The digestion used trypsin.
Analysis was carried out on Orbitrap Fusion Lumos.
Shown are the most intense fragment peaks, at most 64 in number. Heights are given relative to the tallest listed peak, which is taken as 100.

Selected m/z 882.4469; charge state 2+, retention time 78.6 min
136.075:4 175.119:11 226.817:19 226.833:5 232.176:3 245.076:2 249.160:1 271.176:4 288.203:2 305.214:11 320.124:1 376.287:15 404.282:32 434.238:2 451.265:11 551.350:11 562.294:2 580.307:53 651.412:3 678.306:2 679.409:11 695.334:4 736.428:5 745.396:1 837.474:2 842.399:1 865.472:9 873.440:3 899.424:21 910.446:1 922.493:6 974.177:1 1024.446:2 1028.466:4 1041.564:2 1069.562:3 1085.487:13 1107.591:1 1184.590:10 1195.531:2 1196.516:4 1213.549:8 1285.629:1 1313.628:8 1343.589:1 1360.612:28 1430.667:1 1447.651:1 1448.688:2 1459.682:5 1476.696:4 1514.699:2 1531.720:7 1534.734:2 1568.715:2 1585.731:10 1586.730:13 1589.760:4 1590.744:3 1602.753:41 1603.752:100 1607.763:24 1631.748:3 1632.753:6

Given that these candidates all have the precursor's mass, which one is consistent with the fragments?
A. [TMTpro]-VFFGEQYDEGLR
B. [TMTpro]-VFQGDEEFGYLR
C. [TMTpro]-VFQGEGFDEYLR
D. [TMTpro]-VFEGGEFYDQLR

The answer is C.

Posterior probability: 99%
Annotated peaks:
mz,ion
175.12,y1
288.20,y2
451.27,y3
580.31,y4
695.33,y5
842.40,y6
899.42,y7
1028.47,y8
1085.49,y9
1213.55,y10
1360.61,y11
404.28,b1
551.35,b2
679.41,b3
736.43,b4
865.47,b5
922.49,b6
1069.56,b7
1184.59,b8
1313.63,b9
1476.70,b10
271.18,y2-NH3
434.24,y3-NH3
562.29,y4-H2O
678.31,y5-NH3
1195.53,y10-H2O
1196.52,y10-NH3
1343.59,y11-NH3
376.29,a1
651.41,a3
837.47,a5
1041.56,a7
1285.63,a9
1448.69,a10
873.44,precursor-H2O^2
245.08,int. DE
320.12,int. GFD
136.08,imm(Y)
305.21,tag ion